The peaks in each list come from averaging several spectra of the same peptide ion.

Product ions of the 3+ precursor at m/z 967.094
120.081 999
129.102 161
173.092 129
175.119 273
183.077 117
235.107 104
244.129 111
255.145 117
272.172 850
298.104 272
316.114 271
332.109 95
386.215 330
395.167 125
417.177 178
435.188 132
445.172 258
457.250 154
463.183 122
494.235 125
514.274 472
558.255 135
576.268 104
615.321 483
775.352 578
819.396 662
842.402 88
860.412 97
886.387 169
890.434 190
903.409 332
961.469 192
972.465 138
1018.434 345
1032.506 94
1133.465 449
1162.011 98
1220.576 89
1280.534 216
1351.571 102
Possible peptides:
1. EADFLAN[Deamidated]VDKLSEDAFDDQC[Carbamidomethyl]TGANPR: 0.99
Molecular formula: C121H183N33O48S
Monoisotopic mass: 2898.2614 Da
Backbone bonds with an ion: 15 of 25
Source protein: Bifunctional aldehyde-alcohol dehydrogenase AdhE (adhE, P0A9Q7)
Peak annotations:
y1: 175.119
y2: 272.172
y3: 386.215
y4: 457.250
y5: 514.274
y6: 615.321
y7: 775.352
y8: 903.409
y9: 1018.434
y10: 1133.465
y11: 1280.534
y12: 1351.571
b3: 316.114
b4: 463.183
b5: 576.268
y2-NH3: 255.145
y8-NH3: 886.387
b2-H2O: 183.077
b3-H2O: 298.104
b4-H2O: 445.172
b5-H2O: 558.255
a2: 173.092
a4: 435.188
internal DK: 244.129
internal SED: 332.109
F immonium: 120.081

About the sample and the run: Sampled organism(s): Escherichia coli. Fragmentation was done with HCD.